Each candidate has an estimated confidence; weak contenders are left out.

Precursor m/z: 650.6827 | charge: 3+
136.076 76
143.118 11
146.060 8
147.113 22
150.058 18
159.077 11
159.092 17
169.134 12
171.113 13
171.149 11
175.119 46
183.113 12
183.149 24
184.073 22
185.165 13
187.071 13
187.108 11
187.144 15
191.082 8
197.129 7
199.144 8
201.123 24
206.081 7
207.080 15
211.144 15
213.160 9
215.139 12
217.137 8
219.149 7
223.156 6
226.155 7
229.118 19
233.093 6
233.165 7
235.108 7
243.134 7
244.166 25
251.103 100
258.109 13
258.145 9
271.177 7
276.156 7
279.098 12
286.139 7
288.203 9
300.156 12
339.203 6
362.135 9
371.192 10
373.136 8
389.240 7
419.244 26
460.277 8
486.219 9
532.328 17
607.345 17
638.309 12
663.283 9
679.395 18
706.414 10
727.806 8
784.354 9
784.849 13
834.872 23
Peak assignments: {"y1 +K": 147.113, "y2 +E": 276.156, "y3 +L": 389.240, "y4 +A": 460.277, "y5 +F": 607.345, "y6 +V": 706.414, "b2 +LD": 229.118, "b3 +A": 300.156, "b5 +GE": 486.219, "y2-H2O": 258.145, "a2": 201.123}
First choice: LDAGEIVIGDGGFVFALEK [99%]
Mods: none; Molecular formula: C90H140N20O28; Precursor mass error: +6.0 ppm; Intensity explained: 15%

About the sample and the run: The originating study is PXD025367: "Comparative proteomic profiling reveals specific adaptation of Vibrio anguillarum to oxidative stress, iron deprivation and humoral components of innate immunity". Sample details: organism: Vibrio anguillarum. The digest was prepared with trypsin. Instrument used: Q Exactive. Fragmentation used: HCD.